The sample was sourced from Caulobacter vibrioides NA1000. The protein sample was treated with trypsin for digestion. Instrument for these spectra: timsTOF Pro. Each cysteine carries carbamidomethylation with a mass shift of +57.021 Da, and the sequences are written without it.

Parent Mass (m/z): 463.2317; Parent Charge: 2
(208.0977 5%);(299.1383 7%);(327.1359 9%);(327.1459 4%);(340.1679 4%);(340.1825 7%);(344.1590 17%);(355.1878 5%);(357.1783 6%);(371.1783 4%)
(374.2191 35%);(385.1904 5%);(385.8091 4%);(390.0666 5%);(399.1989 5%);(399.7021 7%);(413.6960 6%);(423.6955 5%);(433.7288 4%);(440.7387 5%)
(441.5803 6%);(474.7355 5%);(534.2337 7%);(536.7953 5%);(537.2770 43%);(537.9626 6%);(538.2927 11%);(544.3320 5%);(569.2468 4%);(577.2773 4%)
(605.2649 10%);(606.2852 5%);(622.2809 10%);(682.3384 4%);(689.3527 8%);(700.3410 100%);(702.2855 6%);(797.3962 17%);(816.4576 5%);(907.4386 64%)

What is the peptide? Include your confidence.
{"QPYYAQR": "99%"}

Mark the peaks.
y(3) +AQR: 374.22
y(4) +Y: 537.28
y(5) +Y: 700.34
y(6) +P: 797.40
y(6)^2+: 399.20
b(3)-H2O: 371.18
b(4)-H2O: 534.23
b(5)-H2O: 605.26
int YY-CO: 299.14
int YY: 327.14